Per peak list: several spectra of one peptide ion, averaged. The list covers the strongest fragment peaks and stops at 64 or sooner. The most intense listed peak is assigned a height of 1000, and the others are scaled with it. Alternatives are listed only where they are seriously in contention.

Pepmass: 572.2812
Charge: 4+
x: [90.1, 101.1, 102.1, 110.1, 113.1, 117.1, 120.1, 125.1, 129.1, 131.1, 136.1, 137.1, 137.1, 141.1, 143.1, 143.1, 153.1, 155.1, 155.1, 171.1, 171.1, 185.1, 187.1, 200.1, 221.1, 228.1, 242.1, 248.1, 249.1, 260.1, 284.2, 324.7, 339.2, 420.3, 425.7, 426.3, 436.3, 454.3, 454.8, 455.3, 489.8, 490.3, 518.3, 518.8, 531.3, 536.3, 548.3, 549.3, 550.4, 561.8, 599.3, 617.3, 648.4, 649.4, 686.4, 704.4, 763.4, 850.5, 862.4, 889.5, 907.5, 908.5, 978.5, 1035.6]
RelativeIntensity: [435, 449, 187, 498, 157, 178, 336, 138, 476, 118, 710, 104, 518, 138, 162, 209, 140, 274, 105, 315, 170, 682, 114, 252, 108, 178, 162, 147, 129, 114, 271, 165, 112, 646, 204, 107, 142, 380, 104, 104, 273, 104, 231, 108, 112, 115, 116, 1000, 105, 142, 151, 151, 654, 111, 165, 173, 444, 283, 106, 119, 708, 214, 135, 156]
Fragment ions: 171.1 b2, 978.5 b19 2+, 153.1 b2-H2O, 454.3 b4-H2O, 704.4 b6-H2O, 143.1 a2, 531.3 a5, 136.1 imm Y
Hits: {"VAM[+57.0215]LSYSTGTSGAGSDVEK[+57.0215]VR[+57.0215]": "toss-up, 50%", "VAM[+57.0215]LSYSTGTSGAGSDVE[+57.0215]KVR[+57.0215]": "long shot, 10%", "VAM[+57.0215]LSYSTGTSGAGSD[+57.0215]VEKVR[+57.0215]": "long shot, 10%", "VAMLSYSTGTSGAGSD[+57.0215]VEK[+57.0215]VR[+57.0215]": "long shot, 5%", "none of these": "long shot, 25%"}

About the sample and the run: The specimen is from Escherichia coli. The experiment used HCD for fragmentation. Fragment tolerance: 0.5 m/z.